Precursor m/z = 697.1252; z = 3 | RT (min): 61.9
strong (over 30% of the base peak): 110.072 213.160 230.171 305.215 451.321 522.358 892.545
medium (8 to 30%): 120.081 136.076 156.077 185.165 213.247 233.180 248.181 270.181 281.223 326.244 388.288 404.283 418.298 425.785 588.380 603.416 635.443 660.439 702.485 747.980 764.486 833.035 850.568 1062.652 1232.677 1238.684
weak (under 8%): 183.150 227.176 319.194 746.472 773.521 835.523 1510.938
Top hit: VLLVGLK(tmtpro)GLGAEIAK(tmtpro)
Match probability: 0.99
Lower-ranked matches: none
Precursor error: +0.3 ppm; Share of listed intensity explained: 55%; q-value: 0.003; Protein's organism: Homo sapiens; Measured neutral mass: 2088.354 Da
Fragment matches:
| m/z | ion |
|---|---|
| 213.160 | b2 |
| 451.321 | y1 |
| 522.358 | y2 |
| 892.545 | y6 |
| 305.215 | tag ion |
| 185.165 | a2 |
| 326.244 | b3 |
| 603.416 | internal GLK(tmtpro) |
| 635.443 | y3 |
| 764.486 | y4 |
| 833.035 | y11(2+) |
| 747.980 | y9(2+) |
| 660.439 | internal GLK(tmtpro)G |
| 1062.652 | y8 |
| 702.485 | internal VGLK(tmtpro) |
| 270.181 | internal LVG |
| 835.523 | y5 |
| 746.472 | y4-18 |
| 227.176 | internal LL |

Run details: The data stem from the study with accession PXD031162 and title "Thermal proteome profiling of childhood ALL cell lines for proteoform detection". Sample species: Homo sapiens. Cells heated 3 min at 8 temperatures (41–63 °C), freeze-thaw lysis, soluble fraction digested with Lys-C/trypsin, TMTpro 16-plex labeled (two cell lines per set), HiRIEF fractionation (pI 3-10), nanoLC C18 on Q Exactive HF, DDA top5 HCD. Experimental condition: material: cells; health: childhood B cell precursor acute lymphoblastic leukemia; extract: soluble protein after heat treatment; fraction: 55. Digest: trypsin. These are HCD spectra acquired on Q Exactive HF.